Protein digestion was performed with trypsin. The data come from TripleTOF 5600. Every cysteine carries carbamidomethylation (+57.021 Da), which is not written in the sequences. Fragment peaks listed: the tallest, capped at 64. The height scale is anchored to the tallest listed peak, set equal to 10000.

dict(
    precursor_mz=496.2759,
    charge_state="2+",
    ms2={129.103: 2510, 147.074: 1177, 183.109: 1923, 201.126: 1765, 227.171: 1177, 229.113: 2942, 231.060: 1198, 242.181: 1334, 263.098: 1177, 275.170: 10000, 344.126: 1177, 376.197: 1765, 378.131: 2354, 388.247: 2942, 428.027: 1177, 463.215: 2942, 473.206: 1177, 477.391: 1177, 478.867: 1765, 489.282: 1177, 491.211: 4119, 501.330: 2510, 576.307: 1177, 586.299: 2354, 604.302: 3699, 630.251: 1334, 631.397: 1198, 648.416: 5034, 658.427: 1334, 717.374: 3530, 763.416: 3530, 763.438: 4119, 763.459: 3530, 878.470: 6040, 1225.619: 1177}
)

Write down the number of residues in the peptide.
It has 8 residues.

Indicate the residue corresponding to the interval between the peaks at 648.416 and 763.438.
The separation is 115.022, consistent with aspartate (D) at residue mass 115.027.

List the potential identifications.
LDDFLIKQ, 0.99

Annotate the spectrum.
y_1 147.074, y_2 275.170, y_4 501.330, y_5 648.416, y_6 763.438, y_7 878.470, b_4 491.211, b_5 604.302, b_6 717.374, b_4-H2O 473.206, a_2 201.126, a_4 463.215, int(DD) 231.060, int(DDF) 378.131

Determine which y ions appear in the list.
y1, y2, y4, y5, y6 and y7.

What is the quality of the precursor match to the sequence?
The theoretical m/z is 496.2766, which gives an error of -1.4 ppm.

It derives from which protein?
DNA-binding protein H-NS (hns, P0ACG0), residues 130 to 137.